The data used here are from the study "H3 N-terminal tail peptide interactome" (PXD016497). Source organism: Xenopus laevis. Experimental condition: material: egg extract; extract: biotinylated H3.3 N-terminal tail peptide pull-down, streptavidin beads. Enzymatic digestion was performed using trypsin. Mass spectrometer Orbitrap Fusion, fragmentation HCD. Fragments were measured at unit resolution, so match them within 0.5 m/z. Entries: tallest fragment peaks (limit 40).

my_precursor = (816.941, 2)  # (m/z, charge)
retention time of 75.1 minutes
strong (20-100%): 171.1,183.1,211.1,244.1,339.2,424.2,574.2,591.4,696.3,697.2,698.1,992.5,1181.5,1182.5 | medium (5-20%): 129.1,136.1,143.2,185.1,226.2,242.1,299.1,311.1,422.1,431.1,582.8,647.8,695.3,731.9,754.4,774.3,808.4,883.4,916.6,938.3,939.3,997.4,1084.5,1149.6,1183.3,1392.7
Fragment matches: 244.1 (y2+) | 697.2 (y6+) | 883.4 (y7+) | 997.4 (y8+) | 1084.5 (y9+) | 1181.5 (y10+) | 591.4 (y10++) | 647.8 (y11++) | 696.3 (y12++) | 731.9 (y13++) | 171.1 (b2+) | 242.1 (b3+) | 339.2 (b4+) | 129.1 (y1-H2O+) | 226.2 (y2-H2O+) | 143.2 (a2+) | 311.1 (a4+) | 424.2 (a5+) | 698.1 (y6+ isotope) | 1182.5 (y10+ isotope)
Leading candidate: GLAPLPSNWPENLPK (secure)
Share of listed intensity explained: 64%
Backbone bonds with an ion: 9 of 14
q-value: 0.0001